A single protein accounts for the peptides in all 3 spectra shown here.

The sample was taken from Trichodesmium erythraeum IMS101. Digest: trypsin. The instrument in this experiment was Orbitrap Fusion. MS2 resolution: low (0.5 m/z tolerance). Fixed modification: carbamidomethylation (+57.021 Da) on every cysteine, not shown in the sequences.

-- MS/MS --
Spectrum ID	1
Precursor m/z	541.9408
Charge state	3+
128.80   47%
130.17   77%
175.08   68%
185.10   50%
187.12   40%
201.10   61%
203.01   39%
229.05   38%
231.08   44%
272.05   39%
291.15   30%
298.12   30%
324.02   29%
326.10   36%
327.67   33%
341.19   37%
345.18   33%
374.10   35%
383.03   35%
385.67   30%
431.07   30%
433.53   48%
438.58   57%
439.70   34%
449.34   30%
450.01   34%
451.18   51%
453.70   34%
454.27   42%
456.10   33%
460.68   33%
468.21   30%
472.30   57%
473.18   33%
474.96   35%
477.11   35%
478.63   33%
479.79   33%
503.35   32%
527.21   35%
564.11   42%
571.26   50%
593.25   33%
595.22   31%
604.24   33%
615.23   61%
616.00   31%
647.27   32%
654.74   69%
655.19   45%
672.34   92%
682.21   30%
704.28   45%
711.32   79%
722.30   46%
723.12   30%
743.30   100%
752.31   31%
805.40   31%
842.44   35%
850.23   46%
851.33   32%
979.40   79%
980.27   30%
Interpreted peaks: y6+ (593.25), y7+ (722.30), y8+ (850.23), y9+ (979.40), y11++ (604.24), y12++ (654.74), y13++ (711.32), b2+ (203.01), y12-H2O+++ (431.07), a2+ (175.08), y8+ M+1 (851.33), y9+ M+1 (980.27)
Ranking:
  TTLTEVEKEANSSSK (0.99)

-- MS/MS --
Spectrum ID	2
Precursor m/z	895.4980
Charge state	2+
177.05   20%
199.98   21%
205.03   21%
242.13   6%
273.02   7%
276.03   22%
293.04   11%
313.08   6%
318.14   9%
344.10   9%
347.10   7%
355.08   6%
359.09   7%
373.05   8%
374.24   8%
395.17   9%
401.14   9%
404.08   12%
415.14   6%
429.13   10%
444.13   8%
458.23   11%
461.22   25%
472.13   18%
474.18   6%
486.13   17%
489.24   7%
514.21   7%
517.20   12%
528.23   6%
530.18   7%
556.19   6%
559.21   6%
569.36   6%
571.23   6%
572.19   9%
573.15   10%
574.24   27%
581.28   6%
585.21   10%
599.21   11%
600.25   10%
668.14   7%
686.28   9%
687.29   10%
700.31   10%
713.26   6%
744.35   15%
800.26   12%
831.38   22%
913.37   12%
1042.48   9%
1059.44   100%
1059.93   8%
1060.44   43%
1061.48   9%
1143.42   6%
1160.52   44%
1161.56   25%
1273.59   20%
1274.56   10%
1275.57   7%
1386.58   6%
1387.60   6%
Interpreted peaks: y4+ (461.22), y5+ (574.24), y6+ (687.29), y7+ (744.35), y8+ (831.38), y10+ (1059.44), y10++ (530.18), y11+ (1160.52), y12+ (1273.59), y13+ (1386.58), b2+ (205.03), b3+ (276.03), b4+ (404.08), b5+ (517.20), y2-H2O+ (242.13), y4-NH3+ (444.13), y5-H2O+ (556.19), y10-NH3+ (1042.48), y11-NH3+ (1143.42), b7-H2O+ (713.26), a2+ (177.05), a5+ (489.24), y11+ M+1 (1161.56), y12+ M+1 (1274.56), y13+ M+1 (1387.60)
Ranking:
  GFAQLLTPMSGILSNIK (0.99)

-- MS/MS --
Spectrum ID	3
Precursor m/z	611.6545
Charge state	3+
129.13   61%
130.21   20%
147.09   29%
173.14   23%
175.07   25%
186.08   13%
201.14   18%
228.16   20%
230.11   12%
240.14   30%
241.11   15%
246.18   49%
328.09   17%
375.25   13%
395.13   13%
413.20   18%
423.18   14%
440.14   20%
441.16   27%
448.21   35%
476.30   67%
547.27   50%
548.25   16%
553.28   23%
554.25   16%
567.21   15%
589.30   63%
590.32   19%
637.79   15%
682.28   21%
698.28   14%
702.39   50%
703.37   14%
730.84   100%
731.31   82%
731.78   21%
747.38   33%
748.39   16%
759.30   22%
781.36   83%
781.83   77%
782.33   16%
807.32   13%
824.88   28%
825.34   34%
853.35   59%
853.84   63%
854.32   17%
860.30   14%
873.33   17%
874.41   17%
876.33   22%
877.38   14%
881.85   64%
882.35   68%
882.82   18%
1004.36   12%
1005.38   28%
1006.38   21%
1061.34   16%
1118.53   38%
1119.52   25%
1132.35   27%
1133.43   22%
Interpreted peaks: y1+ (147.09), y2+ (246.18), y4+ (448.21), y5+ (547.27), y7+ (747.38), y8+ (876.33), y9+ (1005.38), y10++ (567.21), y15++ (853.35), y1-H2O+ (129.13), y2-H2O+ (228.16), b3-NH3+ (328.09), b4-H2O+ (440.14), b4-NH3+ (441.16), b5-H2O+ (553.28), b6-H2O+ (682.28), a2+ (230.11), y5+ M+1 (548.25), y7+ M+1 (748.39), y8+ M+1 (877.38), y9+ M+1 (1006.38)
Ranking:
  QESLIEKEESIVSDVK (0.99)

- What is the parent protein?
  Ycf66-like protein (Tery_3901, Q10XT8).

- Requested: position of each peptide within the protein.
  GFAQLLTPMSGILSNIK (210-226), QESLIEKEESIVSDVK (277-292), TTLTEVEKEANSSSK (296-310).

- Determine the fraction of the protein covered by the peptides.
  13% (48 of 382 residues).